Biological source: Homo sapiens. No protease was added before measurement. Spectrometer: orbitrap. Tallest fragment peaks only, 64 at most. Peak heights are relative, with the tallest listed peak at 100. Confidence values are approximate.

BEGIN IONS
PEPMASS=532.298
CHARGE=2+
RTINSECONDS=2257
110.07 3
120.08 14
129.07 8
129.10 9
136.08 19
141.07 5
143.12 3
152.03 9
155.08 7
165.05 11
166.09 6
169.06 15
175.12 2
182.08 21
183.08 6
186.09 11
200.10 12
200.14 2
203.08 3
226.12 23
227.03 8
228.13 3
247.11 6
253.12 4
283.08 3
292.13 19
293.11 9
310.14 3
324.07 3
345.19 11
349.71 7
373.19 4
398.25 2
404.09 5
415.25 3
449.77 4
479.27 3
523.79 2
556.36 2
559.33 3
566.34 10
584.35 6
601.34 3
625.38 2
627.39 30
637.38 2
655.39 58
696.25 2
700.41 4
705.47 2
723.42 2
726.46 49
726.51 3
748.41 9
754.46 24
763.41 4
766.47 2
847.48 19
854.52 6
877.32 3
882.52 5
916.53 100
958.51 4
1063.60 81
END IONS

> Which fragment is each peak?
182.08 = y1 +Y, 310.14 = y2 +Q, 398.25 = b3 +RQI, 584.35 = b5 +VS, 655.39 = b6 +A, 754.46 = b7 +V, 882.52 = b8 +Q, 292.13 = y2-H2O, 293.11 = y2-NH3, 566.34 = b5-H2O, 637.38 = b6-H2O, 556.36 = a5, 627.39 = a6, 726.46 = a7, 854.52 = a8, 523.79 = precursor-NH3++, 136.08 = immonium Y

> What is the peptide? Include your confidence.
RQIVSAVQY - very high, 99%

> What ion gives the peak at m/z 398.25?
The signal at m/z 398.25 corresponds to b3, namely the first 3 residues (RQI), charge 1+.